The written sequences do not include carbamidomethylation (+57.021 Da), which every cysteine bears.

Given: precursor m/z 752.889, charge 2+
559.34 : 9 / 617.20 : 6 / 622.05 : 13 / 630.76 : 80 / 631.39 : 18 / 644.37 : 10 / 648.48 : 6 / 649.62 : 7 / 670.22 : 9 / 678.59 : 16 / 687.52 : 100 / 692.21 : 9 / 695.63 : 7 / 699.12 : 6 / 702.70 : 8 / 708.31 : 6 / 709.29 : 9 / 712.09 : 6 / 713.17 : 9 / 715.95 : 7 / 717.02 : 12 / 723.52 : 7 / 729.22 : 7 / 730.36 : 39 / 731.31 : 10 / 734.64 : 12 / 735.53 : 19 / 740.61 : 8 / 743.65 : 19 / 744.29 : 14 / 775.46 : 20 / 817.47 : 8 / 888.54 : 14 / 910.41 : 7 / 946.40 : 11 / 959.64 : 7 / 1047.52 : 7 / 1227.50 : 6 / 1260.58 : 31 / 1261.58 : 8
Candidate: QMQTQISETNVIL (confidence 99%)
PTMs: none
Elemental formula: C63H109N17O23S
Theoretical neutral mass: 1503.7603 Da
Explained intensity: 27%
Bond coverage: 6 of 12
Neutral mass: 1503.763 Da
Cleavage: one end was not made by the enzyme
Interpreted peaks: 559.34 = y5+; 775.46 = y7+ +SE; 888.54 = y8+ +I; 617.20 = b5+; 730.36 = b6+ +I; 817.47 = b7+ +S; 946.40 = b8+ +E; 1047.52 = b9+ +T; 1260.58 = b11+ +NV; 731.31 = b6+ isotope; 1261.58 = b11+ isotope

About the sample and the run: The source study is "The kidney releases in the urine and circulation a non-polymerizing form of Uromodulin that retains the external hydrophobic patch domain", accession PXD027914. Derived from Homo sapiens. The sample: method: Orbitrap Fusion Lumos, chymotrypsin digest, CID. Digestion of the proteins employed chymotrypsin. Acquired with CID fragmentation. The fragment scans are low resolution (about ±0.5 m/z).